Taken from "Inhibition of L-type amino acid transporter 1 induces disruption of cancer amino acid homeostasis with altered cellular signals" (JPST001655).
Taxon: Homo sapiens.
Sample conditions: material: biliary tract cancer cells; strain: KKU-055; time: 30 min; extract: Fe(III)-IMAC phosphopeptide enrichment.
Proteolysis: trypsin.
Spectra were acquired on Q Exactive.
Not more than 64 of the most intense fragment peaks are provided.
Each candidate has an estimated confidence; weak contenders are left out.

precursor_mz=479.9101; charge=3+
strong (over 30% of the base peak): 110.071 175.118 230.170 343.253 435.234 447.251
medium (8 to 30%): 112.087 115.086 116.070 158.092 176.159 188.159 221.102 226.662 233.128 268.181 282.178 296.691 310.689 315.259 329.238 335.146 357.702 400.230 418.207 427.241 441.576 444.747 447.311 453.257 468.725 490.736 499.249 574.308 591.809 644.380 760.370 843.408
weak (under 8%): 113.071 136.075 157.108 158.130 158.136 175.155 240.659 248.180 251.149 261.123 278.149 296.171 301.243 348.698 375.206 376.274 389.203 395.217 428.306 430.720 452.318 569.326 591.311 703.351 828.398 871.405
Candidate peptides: {"(tmt)-LHT(ph)GERPYR": "50%", "(tmt)-IHT(ph)GERPYR": "50%"}
Assignments (best match): 175.118 -> y1 | 435.234 -> y3 | 296.171 -> y4^2 | 389.203 -> y6^2 | 343.253 -> b1 | 240.659 -> b2^2 | 157.108 -> y1-H2O | 158.092 -> y1-NH3 | 418.207 -> y3-NH3 | 574.308 -> y4-NH3 | 703.351 -> y5-NH3 | 760.370 -> y6-NH3 | 430.720 -> y7-H3PO4^2 | 499.249 -> y8-H3PO4^2 | 282.178 -> b3-H3PO4^2 | 310.689 -> b4-H3PO4^2 | 375.206 -> b5-H3PO4^2 | 453.257 -> b6-H3PO4^2 | 315.259 -> a1 | 452.318 -> a2 | 447.251 -> prec-H3PO4^3 | 233.128 -> int PY-CO | 261.123 -> int PY | 110.071 -> Imm-H | 112.087 -> Imm-R-NH3 | 136.075 -> Imm-Y | 230.170 -> whole tag